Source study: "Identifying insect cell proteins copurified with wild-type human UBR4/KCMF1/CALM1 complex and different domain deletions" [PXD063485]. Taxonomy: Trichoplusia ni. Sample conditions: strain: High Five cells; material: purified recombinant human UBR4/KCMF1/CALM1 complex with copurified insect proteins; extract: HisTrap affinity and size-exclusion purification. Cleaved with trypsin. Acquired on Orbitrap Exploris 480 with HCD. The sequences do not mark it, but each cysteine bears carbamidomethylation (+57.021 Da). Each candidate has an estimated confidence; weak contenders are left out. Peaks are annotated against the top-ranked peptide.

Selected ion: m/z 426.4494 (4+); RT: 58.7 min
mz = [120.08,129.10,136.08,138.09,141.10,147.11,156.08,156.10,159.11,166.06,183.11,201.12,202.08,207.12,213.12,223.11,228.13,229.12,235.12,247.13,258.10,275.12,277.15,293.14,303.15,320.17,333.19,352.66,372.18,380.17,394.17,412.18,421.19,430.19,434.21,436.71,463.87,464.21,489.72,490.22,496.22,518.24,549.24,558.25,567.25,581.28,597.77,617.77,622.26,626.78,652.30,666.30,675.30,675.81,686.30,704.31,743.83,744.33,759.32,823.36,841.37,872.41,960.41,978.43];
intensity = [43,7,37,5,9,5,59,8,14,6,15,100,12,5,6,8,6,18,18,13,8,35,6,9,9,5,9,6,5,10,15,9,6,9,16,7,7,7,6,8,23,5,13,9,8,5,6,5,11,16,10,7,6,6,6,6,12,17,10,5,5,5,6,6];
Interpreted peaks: 147.11 [y1 +K] | 333.19 [y2 +W] | 622.26 [y4 +CE] | 759.32 [y5 +H] | 380.17 [y5++] | 872.41 [y6 +L] | 436.71 [y6++] | 518.24 [y7++ +Y] | 320.17 [b2 +YR] | 434.21 [b3 +N] | 581.28 [b4 +F] | 129.10 [y1-H2O] | 223.11 [y3-NH3++] | 626.78 [y9-NH3++] | 303.15 [b2-NH3] | 120.08 [imm(F)] | 136.08 [imm(Y)]
Top candidate: YRNFSYLHCEWK (very strong)
Mods: only the fixed ones
Backbone bonds with an ion: 9 of 11
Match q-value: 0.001
Protein's organism: Trichoplusia ni
Measured neutral mass: 1701.768 Da
Order not shown by the fragments: Y1-R2, C9-E10